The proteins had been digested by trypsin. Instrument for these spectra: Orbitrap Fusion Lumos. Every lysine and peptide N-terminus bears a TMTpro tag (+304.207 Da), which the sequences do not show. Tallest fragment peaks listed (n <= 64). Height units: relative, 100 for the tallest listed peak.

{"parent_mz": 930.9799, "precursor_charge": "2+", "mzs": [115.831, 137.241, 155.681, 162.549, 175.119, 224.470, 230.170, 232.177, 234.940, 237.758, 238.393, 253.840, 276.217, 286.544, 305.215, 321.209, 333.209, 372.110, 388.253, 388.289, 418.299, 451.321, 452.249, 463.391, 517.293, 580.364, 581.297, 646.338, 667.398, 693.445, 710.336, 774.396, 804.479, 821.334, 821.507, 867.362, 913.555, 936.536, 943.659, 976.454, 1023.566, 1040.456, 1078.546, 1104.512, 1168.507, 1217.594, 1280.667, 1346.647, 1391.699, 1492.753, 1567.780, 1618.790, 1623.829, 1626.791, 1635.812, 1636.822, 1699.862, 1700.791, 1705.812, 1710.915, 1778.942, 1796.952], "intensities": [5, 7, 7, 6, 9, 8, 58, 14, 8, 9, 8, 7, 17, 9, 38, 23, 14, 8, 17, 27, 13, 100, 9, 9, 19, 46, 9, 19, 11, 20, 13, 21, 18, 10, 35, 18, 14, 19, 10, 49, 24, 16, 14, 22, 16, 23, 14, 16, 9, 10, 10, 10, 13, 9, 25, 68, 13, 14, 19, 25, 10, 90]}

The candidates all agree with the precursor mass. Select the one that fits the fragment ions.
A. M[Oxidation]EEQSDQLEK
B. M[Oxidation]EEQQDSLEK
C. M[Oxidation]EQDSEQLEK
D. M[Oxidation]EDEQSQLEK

A: M[Oxidation]EEQSDQLEK. Matched b and y ion counts: 12 for A, 9 for B, 9 for C and 9 for D.

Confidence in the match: 99%
Identified fragments:
- 451.321: y1
- 976.454: b6-64
- 580.364: y2
- 305.215: whole tag
- 821.507: y4
- 1023.566: y6
- 1217.594: b8-64
- 1104.512: b7-64
- 774.396: b4-64
- 693.445: y3
- 517.293: b2-64
- 646.338: b3-64
- 936.536: y5
- 804.479: y4-17
- 1346.647: b9-64
- 1040.456: b6
- 1168.507: b7
- 1280.667: y8
- 710.336: b3
- 1391.699: y9-18
- 452.249: b1
- 581.297: b2